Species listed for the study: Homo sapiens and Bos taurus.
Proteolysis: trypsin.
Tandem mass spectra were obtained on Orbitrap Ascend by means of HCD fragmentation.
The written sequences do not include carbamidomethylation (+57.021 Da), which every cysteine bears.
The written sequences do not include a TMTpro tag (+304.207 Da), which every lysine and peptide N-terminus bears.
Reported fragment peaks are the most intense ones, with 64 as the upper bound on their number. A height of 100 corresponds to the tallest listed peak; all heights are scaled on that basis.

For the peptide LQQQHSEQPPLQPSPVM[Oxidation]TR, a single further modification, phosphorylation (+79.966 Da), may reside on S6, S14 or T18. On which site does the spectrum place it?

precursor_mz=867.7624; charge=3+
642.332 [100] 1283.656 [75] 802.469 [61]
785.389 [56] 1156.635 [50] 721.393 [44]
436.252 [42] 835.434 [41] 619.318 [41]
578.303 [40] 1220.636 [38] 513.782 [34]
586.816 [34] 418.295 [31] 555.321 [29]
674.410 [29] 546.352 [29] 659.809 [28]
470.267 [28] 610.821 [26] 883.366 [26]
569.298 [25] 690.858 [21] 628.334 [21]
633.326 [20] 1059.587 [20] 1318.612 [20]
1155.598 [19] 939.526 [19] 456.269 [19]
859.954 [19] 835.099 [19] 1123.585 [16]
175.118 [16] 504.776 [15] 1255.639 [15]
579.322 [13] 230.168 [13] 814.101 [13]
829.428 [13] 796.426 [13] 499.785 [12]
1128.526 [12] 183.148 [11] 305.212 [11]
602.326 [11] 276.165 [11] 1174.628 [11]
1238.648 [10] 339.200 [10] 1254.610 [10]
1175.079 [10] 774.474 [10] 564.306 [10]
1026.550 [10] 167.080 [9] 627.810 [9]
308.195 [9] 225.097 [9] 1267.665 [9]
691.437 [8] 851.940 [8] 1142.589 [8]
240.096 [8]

It is S14, and not T18, that fits y2 at 276.165 and y5 at 619.318. Agreement with b7++ at 578.303, b8++ at 642.332 and b8 at 1283.656 is found for S14 but not for S6. The site of modification is S14; the peptide is LQQQHSEQPPLQPS[Phospho]PVM[Oxidation]TR.

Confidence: high
Peak assignments: 175.118: y1 | 225.097: internal HS | 276.165: y2 | 305.212: tag ion | 308.195: internal PPL | 339.200: internal PLQ | 418.295: b1 | 436.252: internal QPPL | 470.267: b5++ | 504.776: b6-H2O++ | 513.782: b6++ | 546.352: b2 | 555.321: y5-CH4SO | 569.298: b7-H2O++ | 578.303: b7++ | 610.821: y11-H3PO4++ | 619.318: y5 | 627.810: y11-CH4SO++ | 633.326: b8-H2O++ | 642.332: b8++ | 659.809: y11++ | 674.410: b3 | 690.858: b9++ | 774.474: a4 | 785.389: y7-H3PO4 | 802.469: b4 | 835.099: precursor-H3PO4+++ | 835.434: precursor-H3PO4+++ isotope | 859.954: b12++ | 883.366: y7 | 939.526: b5 | 1026.550: b6 | 1123.585: y10-H3PO4 | 1155.598: b7 | 1220.636: y11-H3PO4 | 1254.610: y11-CH4SO | 1283.656: b8 | 1318.612: y11